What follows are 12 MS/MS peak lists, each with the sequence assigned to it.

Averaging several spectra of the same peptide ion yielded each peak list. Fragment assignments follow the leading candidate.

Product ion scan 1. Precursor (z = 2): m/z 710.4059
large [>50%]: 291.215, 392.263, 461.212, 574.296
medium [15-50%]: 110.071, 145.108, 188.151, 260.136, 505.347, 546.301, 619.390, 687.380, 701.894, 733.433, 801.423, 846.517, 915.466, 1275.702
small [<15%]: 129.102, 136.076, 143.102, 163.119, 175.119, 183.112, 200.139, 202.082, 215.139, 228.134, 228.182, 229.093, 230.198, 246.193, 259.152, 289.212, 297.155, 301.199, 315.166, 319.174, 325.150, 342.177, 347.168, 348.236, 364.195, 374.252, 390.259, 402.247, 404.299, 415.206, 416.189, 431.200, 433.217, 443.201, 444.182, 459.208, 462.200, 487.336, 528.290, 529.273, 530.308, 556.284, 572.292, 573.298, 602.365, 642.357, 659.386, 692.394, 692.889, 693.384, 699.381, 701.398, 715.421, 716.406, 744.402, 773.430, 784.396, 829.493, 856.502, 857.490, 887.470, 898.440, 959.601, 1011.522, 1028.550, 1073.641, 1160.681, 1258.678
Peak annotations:
291.215	y1
392.263	y2
505.347	y3
619.390	y4
733.433	y5
846.517	y6
959.601	y7
1073.641	y8
1160.681	y9
260.136	b1
347.168	b2
461.212	b3
574.296	b4
687.380	b5
801.423	b6
915.466	b7
1028.550	b8
374.252	y2-H2O
487.336	y3-H2O
602.365	y4-NH3
715.421	y5-H2O
716.406	y5-NH3
829.493	y6-NH3
443.201	b3-H2O
444.182	b3-NH3
556.284	b4-H2O
784.396	b6-NH3
898.440	b7-NH3
1011.522	b8-NH3
319.174	a2
433.217	a3
546.301	a4
659.386	a5
773.430	a6
887.470	a7
701.398	prec-H2O^2
701.894	prec-NH3^2
200.139	internal NL-CO
202.082	internal SN
215.139	internal IT
228.134	internal NL
229.093	internal NN
297.155	internal SNL-H2O
315.166	internal SNL
342.177	internal LNN
145.108	cleaved tag
Possible identities:
- [iTRAQ4plex]-DSNLLNNITK[iTRAQ4plex], probability 99%
Elemental formula: C55[13C]6H106N16[15N]2O20 | Calculated monoisotopic mass: 1418.7973 Da

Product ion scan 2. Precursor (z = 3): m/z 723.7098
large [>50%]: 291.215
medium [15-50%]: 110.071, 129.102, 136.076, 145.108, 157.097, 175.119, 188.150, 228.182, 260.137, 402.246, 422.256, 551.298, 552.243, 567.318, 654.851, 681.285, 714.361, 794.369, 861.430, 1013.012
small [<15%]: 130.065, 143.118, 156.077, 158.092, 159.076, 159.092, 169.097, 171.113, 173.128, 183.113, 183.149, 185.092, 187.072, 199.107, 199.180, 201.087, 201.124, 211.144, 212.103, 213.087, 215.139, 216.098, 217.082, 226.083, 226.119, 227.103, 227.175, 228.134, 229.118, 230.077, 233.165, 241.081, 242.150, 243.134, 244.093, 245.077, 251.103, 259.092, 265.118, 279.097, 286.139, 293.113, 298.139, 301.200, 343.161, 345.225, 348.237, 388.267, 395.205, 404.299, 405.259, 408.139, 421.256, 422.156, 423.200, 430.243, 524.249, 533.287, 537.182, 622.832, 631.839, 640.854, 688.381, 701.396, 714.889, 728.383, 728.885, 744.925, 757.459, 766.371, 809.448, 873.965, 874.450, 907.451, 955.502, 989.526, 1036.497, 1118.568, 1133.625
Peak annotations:
291.215	y1
422.256	y2
551.298	y3
714.361	y4
861.430	y5
1133.625	y6
567.318	y6^2
631.839	y7^2
688.381	y8^2
744.925	y9^2
809.448	y10^2
873.965	y11^2
955.502	y12^2
260.137	b1
423.200	b2
552.243	b3
681.285	b4
794.369	b5
907.451	b6
1036.497	b7
654.851	b8^2
728.383	b9^2
533.287	y3-H2O
622.832	y7-H2O^2
395.205	a2
524.249	a3
766.371	a5
199.180	internal LL-CO
215.139	internal EL-CO
227.175	internal LL
241.081	internal EE-H2O
243.134	internal EL
259.092	internal EE
265.118	internal YE-CO
293.113	internal YE
402.246	internal EK[iTRAQ4plex]
422.156	internal YEE
136.076	imm. Y
145.108	cleaved tag
728.885	b9^2 iso1
Possible identities:
- [iTRAQ4plex]-DYEELLEK[iTRAQ4plex]FYEMK[iTRAQ4plex], probability 99%
Elemental formula: C92[13C]9H153N18[15N]3O29S | Calculated monoisotopic mass: 2168.1077 Da

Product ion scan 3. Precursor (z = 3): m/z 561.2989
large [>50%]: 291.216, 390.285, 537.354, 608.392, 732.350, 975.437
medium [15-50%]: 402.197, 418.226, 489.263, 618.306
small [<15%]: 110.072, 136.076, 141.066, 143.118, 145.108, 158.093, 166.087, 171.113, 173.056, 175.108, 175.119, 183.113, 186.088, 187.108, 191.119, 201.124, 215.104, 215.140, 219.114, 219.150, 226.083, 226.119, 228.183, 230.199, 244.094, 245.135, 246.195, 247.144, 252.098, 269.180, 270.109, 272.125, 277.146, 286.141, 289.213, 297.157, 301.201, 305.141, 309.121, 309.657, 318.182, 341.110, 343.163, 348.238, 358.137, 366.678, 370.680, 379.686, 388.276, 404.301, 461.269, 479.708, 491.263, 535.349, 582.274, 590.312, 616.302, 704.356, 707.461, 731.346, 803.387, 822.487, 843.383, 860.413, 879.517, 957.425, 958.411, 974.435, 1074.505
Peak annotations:
291.216	y1
390.285	y2
537.354	y3
269.180	y3^2
608.392	y4
707.461	y5
822.487	y6
879.517	y7
305.141	b1
418.226	b2
489.263	b3
618.306	b4
732.350	b5
803.387	b6
860.413	b7
975.437	b8
1074.505	b9
843.383	b7-NH3
957.425	b8-H2O
958.411	b8-NH3
277.146	a1
461.269	a3
590.312	a4
704.356	a5
143.118	internal VA-CO
158.093	internal NA-CO
171.113	internal VA
173.056	internal GD
186.088	internal NA
187.108	internal DV-CO
191.119	internal AF-CO
215.104	internal DV
219.114	internal AF
219.150	internal FV-CO
226.083	internal EN-H2O
244.094	internal EN
247.144	internal FV
272.125	internal GDV
286.141	internal DVA
318.182	internal VAF
343.163	internal AGDV
358.137	internal NAGD
145.108	cleaved tag
Possible identities:
- [iTRAQ4plex]-C[Carbamidomethyl]LAENAGDVAFVK[iTRAQ4plex], probability 99%
Elemental formula: C68[13C]6H120N18[15N]2O22S | Calculated monoisotopic mass: 1680.8749 Da

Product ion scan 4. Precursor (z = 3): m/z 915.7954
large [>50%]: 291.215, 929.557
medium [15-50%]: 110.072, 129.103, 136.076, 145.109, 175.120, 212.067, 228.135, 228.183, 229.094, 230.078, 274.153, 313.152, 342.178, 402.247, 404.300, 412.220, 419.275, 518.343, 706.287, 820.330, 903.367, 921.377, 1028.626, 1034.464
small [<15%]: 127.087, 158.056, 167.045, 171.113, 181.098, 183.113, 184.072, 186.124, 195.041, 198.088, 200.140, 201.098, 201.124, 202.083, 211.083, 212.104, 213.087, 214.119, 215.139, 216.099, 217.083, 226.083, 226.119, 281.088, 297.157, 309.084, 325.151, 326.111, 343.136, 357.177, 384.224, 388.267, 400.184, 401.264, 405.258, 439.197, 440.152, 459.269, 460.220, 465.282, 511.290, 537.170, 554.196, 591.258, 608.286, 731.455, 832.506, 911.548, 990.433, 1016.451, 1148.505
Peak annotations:
291.215	y1
419.275	y2
518.343	y3
731.455	y5
832.506	y6
929.557	y7
465.282	y7^2
1028.626	y8
274.153	b1
460.220	b3
591.258	b4
706.287	b5
820.330	b6
921.377	b7
1034.464	b8
1148.505	b9
401.264	y2-H2O
402.247	y2-NH3
911.548	y7-H2O
903.367	b7-H2O
1016.451	b8-H2O
186.124	internal NV-CO
198.088	internal NT-H2O
200.140	internal IN-CO
201.098	internal NN-CO
202.083	internal DN-CO
214.119	internal NV
215.139	internal TI
216.099	internal NT
228.135	internal IN
229.094	internal NN
230.078	internal DN
313.152	internal PTN
342.178	internal INN
343.136	internal NNN
412.220	internal VPTN
511.290	internal PTNVV
145.109	cleaved tag
Possible identities:
- [iTRAQ4plex]-EEGMDNTINNNNNIVPTNVVQK[iTRAQ4plex], probability 99%
Elemental formula: C108[13C]6H189N33[15N]2O41S | Calculated monoisotopic mass: 2744.3643 Da

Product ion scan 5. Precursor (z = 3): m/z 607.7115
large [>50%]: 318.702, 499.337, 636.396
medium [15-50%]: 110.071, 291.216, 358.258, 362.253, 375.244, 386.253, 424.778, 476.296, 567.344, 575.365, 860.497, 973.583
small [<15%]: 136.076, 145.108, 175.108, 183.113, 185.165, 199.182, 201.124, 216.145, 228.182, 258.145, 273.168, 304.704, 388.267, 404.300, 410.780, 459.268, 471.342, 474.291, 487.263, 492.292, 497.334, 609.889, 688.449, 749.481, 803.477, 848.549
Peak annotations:
291.216	y1
362.253	y2
476.296	y3
575.365	y4
688.449	y5
803.477	y6
860.497	y7
973.583	y8
216.145	b1
273.168	b2
386.253	b3
499.337	b4
636.396	b5
318.702	b5^2
749.481	b6
375.244	b6^2
848.549	b7
424.778	b7^2
567.344	b10^2
459.268	y3-NH3
358.258	a3
471.342	a4
110.071	imm. H
145.108	cleaved tag
Possible identities:
- [iTRAQ4plex]-AGILHIVIGDLVNAK[iTRAQ4plex], probability 99%
Elemental formula: C78[13C]6H145N21[15N]2O21 | Calculated monoisotopic mass: 1820.1127 Da

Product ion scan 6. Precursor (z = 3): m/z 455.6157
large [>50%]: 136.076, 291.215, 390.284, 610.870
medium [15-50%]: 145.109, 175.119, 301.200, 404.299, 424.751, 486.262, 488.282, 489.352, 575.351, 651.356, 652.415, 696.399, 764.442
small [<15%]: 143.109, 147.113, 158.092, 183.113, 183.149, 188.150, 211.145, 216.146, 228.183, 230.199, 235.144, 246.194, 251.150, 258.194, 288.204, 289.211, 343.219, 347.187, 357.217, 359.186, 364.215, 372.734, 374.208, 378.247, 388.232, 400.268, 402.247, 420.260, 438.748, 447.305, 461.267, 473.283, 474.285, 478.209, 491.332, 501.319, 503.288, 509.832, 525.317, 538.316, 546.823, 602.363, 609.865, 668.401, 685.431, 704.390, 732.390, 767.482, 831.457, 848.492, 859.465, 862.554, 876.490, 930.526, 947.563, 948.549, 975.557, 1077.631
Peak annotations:
291.215	y1
390.284	y2
489.352	y3
652.415	y4
862.554	y6
509.832	y7^2
575.351	y8^2
216.146	b1
347.187	b2
503.288	b3
357.217	b5^2
876.490	b6
438.748	b6^2
975.557	b7
488.282	b7^2
501.319	y7-NH3^2
486.262	b3-NH3
696.399	b5-NH3
859.465	b6-NH3
188.150	a1
848.492	a6
947.563	a7
183.149	internal PL-CO
211.145	internal PL
374.208	internal PLY
473.283	internal PLYV
136.076	imm. Y
145.109	cleaved tag
Possible identities:
- [iTRAQ4plex]-AMRPLYVVK[iTRAQ4plex], probability 99%
Elemental formula: C58[13C]6H109N15[15N]2O13S | Calculated monoisotopic mass: 1363.8253 Da

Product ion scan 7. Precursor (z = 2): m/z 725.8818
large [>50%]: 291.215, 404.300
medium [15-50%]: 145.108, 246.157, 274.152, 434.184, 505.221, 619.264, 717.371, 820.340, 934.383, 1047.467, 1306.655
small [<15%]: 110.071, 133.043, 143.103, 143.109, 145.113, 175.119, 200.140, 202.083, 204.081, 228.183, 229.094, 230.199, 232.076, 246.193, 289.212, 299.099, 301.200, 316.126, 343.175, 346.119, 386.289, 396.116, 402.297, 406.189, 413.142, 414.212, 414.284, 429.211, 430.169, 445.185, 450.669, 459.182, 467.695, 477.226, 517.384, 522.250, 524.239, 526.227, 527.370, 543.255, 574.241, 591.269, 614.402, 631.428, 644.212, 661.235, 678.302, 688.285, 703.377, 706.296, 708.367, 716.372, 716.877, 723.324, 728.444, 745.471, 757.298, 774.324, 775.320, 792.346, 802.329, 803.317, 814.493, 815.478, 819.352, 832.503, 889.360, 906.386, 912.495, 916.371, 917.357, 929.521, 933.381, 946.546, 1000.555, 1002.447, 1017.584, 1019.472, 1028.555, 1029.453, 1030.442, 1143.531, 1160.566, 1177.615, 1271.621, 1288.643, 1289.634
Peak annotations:
291.215	y1
404.300	y2
517.384	y3
631.428	y4
745.471	y5
832.503	y6
946.546	y7
1017.584	y8
1177.615	y9
274.152	b1
434.184	b2
505.221	b3
619.264	b4
706.296	b5
820.340	b6
934.383	b7
1047.467	b8
386.289	y2-H2O
614.402	y4-NH3
728.444	y5-NH3
814.493	y6-H2O
815.478	y6-NH3
929.521	y7-NH3
1000.555	y8-NH3
688.285	b5-H2O
802.329	b6-H2O
803.317	b6-NH3
916.371	b7-H2O
917.357	b7-NH3
1029.453	b8-H2O
1030.442	b8-NH3
1143.531	b9-NH3
246.157	a1
406.189	a2
477.226	a3
591.269	a4
678.302	a5
792.346	a6
906.386	a7
1019.472	a8
716.877	prec-H2O^2
717.371	prec-NH3^2
202.083	internal NS
204.081	internal C[Carbamidomethyl]A-CO
229.094	internal NN
232.076	internal C[Carbamidomethyl]A
316.126	internal NSN
346.119	internal C[Carbamidomethyl]AN
429.211	internal SNNI
430.169	internal NSNN
133.043	imm. C(cam)
145.108	cleaved tag
Possible identities:
- [iTRAQ4plex]-EC[Carbamidomethyl]ANSNNILK[iTRAQ4plex], probability 99%
Elemental formula: C54[13C]6H103N17[15N]2O20S | Calculated monoisotopic mass: 1449.7489 Da

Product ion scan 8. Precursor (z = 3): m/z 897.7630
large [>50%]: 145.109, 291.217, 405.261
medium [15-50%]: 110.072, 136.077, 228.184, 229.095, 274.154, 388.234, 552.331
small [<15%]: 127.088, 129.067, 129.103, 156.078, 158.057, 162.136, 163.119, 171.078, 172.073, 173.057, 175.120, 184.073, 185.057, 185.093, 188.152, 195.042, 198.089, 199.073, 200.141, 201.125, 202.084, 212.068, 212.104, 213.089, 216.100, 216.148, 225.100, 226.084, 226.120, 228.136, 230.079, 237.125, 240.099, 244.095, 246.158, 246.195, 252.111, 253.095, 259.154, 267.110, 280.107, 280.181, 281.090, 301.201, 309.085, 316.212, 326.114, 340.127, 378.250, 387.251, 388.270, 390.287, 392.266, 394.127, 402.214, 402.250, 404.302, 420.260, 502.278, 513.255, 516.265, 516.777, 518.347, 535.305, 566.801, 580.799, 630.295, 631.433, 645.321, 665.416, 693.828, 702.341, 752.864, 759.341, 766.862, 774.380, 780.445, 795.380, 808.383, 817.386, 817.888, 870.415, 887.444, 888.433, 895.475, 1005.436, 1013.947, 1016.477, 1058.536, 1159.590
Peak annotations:
291.217	y1
405.261	y2
552.331	y3
665.416	y4
780.445	y5
895.475	y6
1058.536	y7
1159.590	y8
274.154	b1
402.214	b2
630.295	b4
759.341	b5
580.799	b7^2
645.321	b8^2
702.341	b9^2
766.862	b10^2
817.386	b11^2
1013.947	b14^2
387.251	y2-H2O
388.234	y2-NH3
535.305	y3-NH3
693.828	b9-NH3^2
808.383	b11-H2O^2
1005.436	b14-NH3^2
246.158	a1
216.100	internal NE-CO
226.084	internal NE-H2O
229.095	internal NN
244.095	internal NE
394.127	internal YDD
402.250	internal EK[iTRAQ4plex]
136.077	imm. Y
145.109	cleaved tag
817.888	b11^2 iso1
Possible identities:
- [iTRAQ4plex]-EQNNEK[iTRAQ4plex]EENETYDDIFNK[iTRAQ4plex], probability 99%
Elemental formula: C106[13C]9H175N28[15N]3O43 | Calculated monoisotopic mass: 2690.2673 Da

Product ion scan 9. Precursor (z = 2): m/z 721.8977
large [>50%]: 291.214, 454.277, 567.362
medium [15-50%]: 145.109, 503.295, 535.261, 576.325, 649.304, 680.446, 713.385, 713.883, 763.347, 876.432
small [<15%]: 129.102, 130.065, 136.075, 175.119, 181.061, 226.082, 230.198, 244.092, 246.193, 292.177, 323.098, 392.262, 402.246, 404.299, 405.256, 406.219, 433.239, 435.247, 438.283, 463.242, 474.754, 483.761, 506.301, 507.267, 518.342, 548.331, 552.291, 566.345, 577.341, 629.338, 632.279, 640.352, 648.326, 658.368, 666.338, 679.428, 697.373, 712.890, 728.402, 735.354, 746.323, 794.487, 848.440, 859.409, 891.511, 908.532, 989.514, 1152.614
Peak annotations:
291.214	y1
454.277	y2
567.362	y3
680.446	y4
794.487	y5
908.532	y6
292.177	b1
406.219	b2
535.261	b3
649.304	b4
763.347	b5
876.432	b6
989.514	b7
891.511	y6-NH3
632.279	b4-NH3
746.323	b5-NH3
859.409	b6-NH3
507.267	a3
735.354	a5
848.440	a6
712.890	prec-H2O^2
713.385	prec-NH3^2
226.082	internal NE-H2O
244.092	internal NE
136.075	imm. Y
145.109	cleaved tag
713.883	prec-NH3^2 iso1
Possible identities:
- [iTRAQ4plex]-FNENNILYK[iTRAQ4plex], probability 99%
Elemental formula: C61[13C]6H103N15[15N]2O18 | Calculated monoisotopic mass: 1441.7809 Da

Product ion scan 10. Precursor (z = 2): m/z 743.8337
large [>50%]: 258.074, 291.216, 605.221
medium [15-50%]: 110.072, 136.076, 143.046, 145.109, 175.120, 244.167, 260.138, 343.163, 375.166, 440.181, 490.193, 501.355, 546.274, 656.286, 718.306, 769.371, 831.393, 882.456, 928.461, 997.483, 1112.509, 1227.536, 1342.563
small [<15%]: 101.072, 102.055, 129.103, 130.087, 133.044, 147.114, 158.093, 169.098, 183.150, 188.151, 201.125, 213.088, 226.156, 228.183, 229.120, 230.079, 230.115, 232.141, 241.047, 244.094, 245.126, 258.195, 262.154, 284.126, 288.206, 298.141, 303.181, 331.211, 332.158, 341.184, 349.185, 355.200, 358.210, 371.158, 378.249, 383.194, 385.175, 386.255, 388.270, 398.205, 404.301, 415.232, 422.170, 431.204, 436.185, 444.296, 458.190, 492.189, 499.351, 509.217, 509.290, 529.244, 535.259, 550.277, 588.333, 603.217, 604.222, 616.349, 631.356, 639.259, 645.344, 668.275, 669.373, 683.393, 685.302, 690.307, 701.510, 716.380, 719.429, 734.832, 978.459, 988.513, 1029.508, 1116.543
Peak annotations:
175.120	y1
262.154	y2
349.185	y3
509.217	y4
656.286	y5
769.371	y6
882.456	y7
997.483	y8
1112.509	y9
1227.536	y10
260.138	b1
375.166	b2
490.193	b3
605.221	b4
718.306	b5
831.393	b6
978.459	b7
158.093	y1-NH3
245.126	y2-NH3
332.158	y3-NH3
492.189	y4-NH3
639.259	y5-NH3
232.141	a1
690.307	a5
734.832	prec-H2O^2
201.125	internal DI-CO
229.120	internal DI
133.044	imm. C(cam)
145.109	cleaved tag
Possible identities:
- [iTRAQ4plex]-DDDDILFC[Carbamidomethyl]SSR, probability 99%
Elemental formula: C58[13C]3H95N16[15N]O24S | Calculated monoisotopic mass: 1485.6528 Da

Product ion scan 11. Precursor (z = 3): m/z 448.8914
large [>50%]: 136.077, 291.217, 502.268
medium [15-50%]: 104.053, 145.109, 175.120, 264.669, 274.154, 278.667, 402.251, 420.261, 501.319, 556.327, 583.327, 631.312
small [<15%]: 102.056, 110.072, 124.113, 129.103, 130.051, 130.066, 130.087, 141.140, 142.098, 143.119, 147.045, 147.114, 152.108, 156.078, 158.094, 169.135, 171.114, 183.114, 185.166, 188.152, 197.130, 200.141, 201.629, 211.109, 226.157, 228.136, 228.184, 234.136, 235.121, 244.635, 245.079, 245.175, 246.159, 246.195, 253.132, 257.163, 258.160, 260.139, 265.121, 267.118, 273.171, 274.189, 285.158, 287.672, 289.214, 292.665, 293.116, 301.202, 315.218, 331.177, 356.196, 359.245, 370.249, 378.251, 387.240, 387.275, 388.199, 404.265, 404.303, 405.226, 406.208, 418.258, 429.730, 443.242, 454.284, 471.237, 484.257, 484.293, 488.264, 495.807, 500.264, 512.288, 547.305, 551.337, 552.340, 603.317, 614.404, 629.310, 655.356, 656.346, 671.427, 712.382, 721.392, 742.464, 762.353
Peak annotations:
291.217	y1
420.261	y2
583.327	y3
274.154	b1
387.240	b2
502.268	b3
631.312	b4
762.353	b5
274.189	y1-NH3
402.251	y2-H2O
201.629	y2-H2O^2
484.257	b3-H2O
246.159	a1
359.245	a2
603.317	a4
245.079	internal DE
265.121	internal YE-CO
293.116	internal YE
102.056	imm. E
104.053	imm. M
136.077	imm. Y
145.109	cleaved tag
Possible identities:
- [iTRAQ4plex]-EIDEMYEK[iTRAQ4plex], probability 99%
Elemental formula: C53[13C]6H93N11[15N]2O20S | Calculated monoisotopic mass: 1343.6523 Da

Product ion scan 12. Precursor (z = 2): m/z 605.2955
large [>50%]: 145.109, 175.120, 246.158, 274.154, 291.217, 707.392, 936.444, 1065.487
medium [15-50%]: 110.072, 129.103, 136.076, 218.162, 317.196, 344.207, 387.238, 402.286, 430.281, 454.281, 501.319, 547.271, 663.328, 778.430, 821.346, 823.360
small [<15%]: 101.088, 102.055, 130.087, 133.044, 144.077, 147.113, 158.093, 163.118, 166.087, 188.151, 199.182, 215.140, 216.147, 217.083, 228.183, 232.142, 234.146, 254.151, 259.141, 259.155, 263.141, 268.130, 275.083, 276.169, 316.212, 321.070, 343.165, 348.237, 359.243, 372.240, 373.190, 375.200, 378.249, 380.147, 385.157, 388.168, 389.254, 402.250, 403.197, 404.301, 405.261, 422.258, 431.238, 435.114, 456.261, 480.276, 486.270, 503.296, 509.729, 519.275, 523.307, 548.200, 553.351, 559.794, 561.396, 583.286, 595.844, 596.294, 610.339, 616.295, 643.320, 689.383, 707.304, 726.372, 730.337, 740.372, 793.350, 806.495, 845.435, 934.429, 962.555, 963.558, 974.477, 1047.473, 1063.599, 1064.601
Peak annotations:
175.120	y1
276.169	y2
389.254	y3
503.296	y4
663.328	y5
823.360	y6
936.444	y7
274.154	b1
387.238	b2
547.271	b3
707.304	b4
821.346	b5
934.429	b6
158.093	y1-NH3
259.141	y2-NH3
486.270	y4-NH3
246.158	a1
359.243	a2
519.275	a3
793.350	a5
596.294	prec-H2O^2
388.168	internal C[Carbamidomethyl]NI
435.114	internal C[Carbamidomethyl]C[Carbamidomethyl]N
548.200	internal LC[Carbamidomethyl]C[Carbamidomethyl]N
102.055	imm. E
133.044	imm. C(cam)
145.109	cleaved tag
Possible identities:
- [iTRAQ4plex]-ELC[Carbamidomethyl]C[Carbamidomethyl]NITR, probability 99%
Elemental formula: C45[13C]3H84N15[15N]O16S2 | Calculated monoisotopic mass: 1208.5764 Da

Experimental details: Sample source (organism): Plasmodium falciparum. The experiment used HCD for fragmentation.